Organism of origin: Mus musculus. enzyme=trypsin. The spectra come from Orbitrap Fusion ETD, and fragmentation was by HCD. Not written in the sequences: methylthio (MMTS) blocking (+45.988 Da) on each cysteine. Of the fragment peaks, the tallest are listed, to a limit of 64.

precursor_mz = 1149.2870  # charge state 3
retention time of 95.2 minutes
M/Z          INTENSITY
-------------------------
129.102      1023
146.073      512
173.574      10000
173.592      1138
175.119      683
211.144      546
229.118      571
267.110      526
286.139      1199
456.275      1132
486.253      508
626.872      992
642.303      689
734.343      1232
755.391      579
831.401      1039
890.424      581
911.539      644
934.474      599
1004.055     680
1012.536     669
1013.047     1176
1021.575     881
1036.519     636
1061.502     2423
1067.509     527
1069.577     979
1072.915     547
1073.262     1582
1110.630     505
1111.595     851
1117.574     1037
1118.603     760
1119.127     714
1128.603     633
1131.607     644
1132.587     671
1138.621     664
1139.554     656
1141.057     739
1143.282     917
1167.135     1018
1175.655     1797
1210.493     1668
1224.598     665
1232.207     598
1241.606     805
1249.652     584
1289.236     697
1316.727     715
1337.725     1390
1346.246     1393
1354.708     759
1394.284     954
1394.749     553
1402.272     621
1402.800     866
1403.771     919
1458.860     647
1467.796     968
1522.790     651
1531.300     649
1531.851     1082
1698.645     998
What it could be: {"IDGVEQLNNILVIGMTN(deam)RPDLIDEALLRPGR": "40%", "IDGVEQLNNILVIGMTNR(cit)PDLIDEALLRPGR": "30%"}
Positional isomers that this scan does not fully resolve.
Precursor neutral mass: 3444.839 Da
Explained peaks, assuming the first: [(175.119, "y1"), (911.539, "y8"), (456.275, "y8^2"), (626.872, "y11^2"), (1013.047, "y18^2"), (1069.577, "y19^2"), (1119.127, "y20^2"), (1175.655, "y21^2"), (1232.207, "y22^2"), (1289.236, "y23^2"), (1346.246, "y24^2"), (1402.800, "y25^2"), (1531.300, "y27^2"), (1111.595, "y30^3"), (229.118, "b2"), (286.139, "b3"), (642.303, "b6"), (755.391, "b7"), (1167.135, "y21-17^2"), (1337.725, "y24-17^2"), (1394.284, "y25-17^2"), (1522.790, "y27-17^2"), (1403.771, "b13-18"), (1143.282, "precursor-18^3")]